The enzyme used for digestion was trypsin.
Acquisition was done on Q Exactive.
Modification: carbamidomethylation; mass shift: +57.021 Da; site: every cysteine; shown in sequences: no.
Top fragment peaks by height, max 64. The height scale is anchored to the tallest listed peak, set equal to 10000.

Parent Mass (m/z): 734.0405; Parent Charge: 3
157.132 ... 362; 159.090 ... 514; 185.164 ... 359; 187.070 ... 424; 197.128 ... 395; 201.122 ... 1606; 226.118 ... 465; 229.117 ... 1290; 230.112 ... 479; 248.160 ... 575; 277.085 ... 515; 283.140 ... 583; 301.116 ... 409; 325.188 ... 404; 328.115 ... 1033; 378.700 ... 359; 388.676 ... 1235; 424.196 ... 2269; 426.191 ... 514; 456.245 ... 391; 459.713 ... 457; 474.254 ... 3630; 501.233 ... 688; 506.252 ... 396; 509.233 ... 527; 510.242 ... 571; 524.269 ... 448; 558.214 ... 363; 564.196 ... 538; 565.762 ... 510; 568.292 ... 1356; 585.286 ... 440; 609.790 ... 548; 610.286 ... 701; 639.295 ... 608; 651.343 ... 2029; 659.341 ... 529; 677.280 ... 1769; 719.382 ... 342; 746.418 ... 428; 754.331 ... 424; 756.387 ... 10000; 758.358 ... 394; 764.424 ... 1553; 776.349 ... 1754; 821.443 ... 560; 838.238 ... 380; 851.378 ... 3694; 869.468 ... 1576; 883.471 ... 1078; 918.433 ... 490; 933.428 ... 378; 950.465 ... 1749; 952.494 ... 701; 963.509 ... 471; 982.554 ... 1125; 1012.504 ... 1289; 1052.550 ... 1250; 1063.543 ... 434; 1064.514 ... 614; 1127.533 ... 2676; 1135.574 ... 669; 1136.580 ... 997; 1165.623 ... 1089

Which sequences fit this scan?
M[Oxidation]EDTAIVAATQALIPGQPETK
Chance of being right: 0.99
Other contenders: none

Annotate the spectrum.
248.16 = y2, 474.25 = y4, 659.34 = y6, 756.39 = y7, 378.70 = y7++, 869.47 = y8, 982.55 = y9, 277.09 = b2, 564.20 = b5, 677.28 = b6, 776.35 = b7, 456.25 = y4-H2O, 229.12 = y4-NH3++, 585.29 = y5-NH3, 328.12 = b3-CH4SO, 283.14 = internal-PGQ, 509.23 = internal-PGQPE, 610.29 = internal-PGQPET

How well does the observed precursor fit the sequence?
Expected m/z 734.0437; deviation -4.4 ppm.

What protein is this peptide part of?
VPS13A_C (MEDL_35130, A0A8S3SSJ1), residues 257 to 277.